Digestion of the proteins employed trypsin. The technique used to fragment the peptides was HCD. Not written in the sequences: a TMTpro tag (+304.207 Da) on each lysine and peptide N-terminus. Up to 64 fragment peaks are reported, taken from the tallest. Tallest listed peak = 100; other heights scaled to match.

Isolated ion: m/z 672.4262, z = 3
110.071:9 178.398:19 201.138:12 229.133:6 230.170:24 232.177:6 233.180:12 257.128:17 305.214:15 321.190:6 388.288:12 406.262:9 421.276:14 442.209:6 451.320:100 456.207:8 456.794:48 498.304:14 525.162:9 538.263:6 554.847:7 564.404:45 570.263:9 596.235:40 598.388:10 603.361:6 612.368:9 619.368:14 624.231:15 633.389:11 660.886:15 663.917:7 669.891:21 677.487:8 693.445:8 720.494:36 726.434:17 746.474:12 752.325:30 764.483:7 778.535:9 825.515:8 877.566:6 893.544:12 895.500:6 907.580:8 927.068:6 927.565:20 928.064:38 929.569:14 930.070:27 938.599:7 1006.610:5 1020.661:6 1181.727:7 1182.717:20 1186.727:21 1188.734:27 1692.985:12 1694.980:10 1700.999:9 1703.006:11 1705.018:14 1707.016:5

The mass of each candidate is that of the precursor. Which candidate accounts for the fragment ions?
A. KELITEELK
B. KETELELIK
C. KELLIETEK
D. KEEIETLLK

It is D, KEEIETLLK.

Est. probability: 0.99
Assignments: 451.32 -> y1+ | 564.40 -> y2+ | 669.89 -> b6++ | 726.43 -> b7++ | 305.21 -> cleaved tag | 660.89 -> b6-H2O++ | 498.30 -> b3++ | 619.37 -> b5++ | 778.54 -> y4+ | 677.49 -> y3+ | 907.58 -> y5+ | 554.85 -> b4++ | 1020.66 -> y6+